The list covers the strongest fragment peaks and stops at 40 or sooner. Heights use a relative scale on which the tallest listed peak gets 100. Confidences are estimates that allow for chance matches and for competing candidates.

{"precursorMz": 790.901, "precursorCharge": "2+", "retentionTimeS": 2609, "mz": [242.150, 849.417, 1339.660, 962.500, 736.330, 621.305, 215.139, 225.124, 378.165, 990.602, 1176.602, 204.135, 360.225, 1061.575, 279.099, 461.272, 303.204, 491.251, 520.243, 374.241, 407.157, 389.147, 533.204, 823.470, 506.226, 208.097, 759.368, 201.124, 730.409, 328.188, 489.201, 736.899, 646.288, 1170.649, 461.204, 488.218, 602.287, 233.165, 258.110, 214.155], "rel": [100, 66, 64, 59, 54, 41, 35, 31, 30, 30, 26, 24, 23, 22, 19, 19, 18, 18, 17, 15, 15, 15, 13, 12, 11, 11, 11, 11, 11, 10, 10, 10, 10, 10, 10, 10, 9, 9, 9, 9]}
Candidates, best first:
1. IQYDVIIDC[+57.0215]TGVGK (probable, 90%)
PTMs: carbamidomethylation on C9 | Formula: C69H113N17O23S | Explained intensity: 76% | Backbone bonds with an ion: 11 of 13 | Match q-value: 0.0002 | Protein match: D-altritol 5-dehydrogenase-like (LOC113512243, A0ABM3MBY8) | Residues: 228-241 | Species: Galleria mellonella | Order not shown by the fragments: I1-Q2, G13-K14
Peaks accounted for:
204.14	y(2)
214.16	a(2)
225.12	b(2)-NH3
242.15	b(2)
279.10	internal YD
303.20	y(3)
328.19	internal DVI
360.23	y(4)
378.17	internal YDV
389.15	internal IDC[+57.0215]
407.16	internal QYD
461.27	y(5)
491.25	internal YDVI
506.23	internal QYDV
520.24	b(4)
602.29	b(5)-NH3
621.31	y(6)
736.33	y(7)
849.42	y(8)
962.50	y(9)
1061.58	y(10)
1176.60	y(11)
1339.66	y(12)

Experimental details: Taxonomy: Galleria mellonella. Recorded for this sample: material: saliva; time: larva; medium: beeswax. Enzymatic digestion was performed using trypsin. Instrument for these spectra: Q Exactive HF.